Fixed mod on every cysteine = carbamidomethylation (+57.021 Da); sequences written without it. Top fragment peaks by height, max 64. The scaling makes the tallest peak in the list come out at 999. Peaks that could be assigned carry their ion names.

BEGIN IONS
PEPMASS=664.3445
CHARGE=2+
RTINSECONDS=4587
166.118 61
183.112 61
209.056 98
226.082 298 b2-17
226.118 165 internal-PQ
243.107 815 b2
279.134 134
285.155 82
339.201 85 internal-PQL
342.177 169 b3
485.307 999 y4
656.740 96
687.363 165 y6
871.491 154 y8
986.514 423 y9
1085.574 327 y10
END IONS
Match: NQVDAISDPQLK
Conf.: 90%
Modifications: none | Elemental formula: C56H94N16O21 | Calculated monoisotopic mass: 1326.6779 Da | Mass error: -2.6 ppm | Bonds covered: 5 of 11 | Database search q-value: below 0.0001 | Protein: Putative beta-barrel assembly-enhancing protease (PA1005, Q9I4W8) | Taxon: Pseudomonas aeruginosa | Measured neutral mass: 1326.674 Da | Stretches of unproven order: N1-Q2, A5-I6, S7-D8, P9-K12

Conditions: Species sampled: Pseudomonas aeruginosa PAO1. Proteins were proteolysed with trypsin. The spectra were recorded on Q Exactive.